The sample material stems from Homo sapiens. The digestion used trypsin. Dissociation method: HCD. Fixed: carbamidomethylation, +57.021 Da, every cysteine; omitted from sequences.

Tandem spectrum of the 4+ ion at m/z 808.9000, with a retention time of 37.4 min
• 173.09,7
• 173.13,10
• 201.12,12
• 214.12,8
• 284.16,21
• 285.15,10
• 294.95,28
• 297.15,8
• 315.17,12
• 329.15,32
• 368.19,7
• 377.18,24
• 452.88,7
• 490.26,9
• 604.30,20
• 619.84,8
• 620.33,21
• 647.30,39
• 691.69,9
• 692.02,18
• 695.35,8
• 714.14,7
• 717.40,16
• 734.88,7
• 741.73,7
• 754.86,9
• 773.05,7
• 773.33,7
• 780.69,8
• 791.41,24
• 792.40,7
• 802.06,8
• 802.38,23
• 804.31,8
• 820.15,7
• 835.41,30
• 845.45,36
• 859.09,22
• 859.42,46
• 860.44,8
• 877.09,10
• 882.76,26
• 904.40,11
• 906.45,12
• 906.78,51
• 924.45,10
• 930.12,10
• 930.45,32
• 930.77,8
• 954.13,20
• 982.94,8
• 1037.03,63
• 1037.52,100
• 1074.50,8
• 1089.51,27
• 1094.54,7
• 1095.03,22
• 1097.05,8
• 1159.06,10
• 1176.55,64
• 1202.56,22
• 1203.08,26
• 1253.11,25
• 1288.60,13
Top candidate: VTTAAAAAATSQDPEQ[Deamidated]HLTELREPAPGTNQR (prob. 60%); alternatively VTTAAAAAATSQ[Deamidated]DPEQHLTELREPAPGTNQR (prob. 25%)
Taxon: Homo sapiens
Measured neutral mass: 3231.571 Da
Annotated peaks under the best match:
ion	m/z
y18++	1037.52
y25+++	906.78
y23+++	859.42
y26+++	930.45
y22++	1253.11
y14++	791.41
y19++	1095.03
y21++	1202.56
b3-H2O+	284.16
y27+++	954.13
y18+++	692.02
y23++	1288.60
b2+	201.12
internal TAAA	315.17
a2+	173.13
y16++	924.45
internal AAAA	285.15
y20++	1159.06
y13+++	490.26
internal AAA	214.12
y21+++	802.06
y11++	619.84
y13++	734.88
y20+++	773.05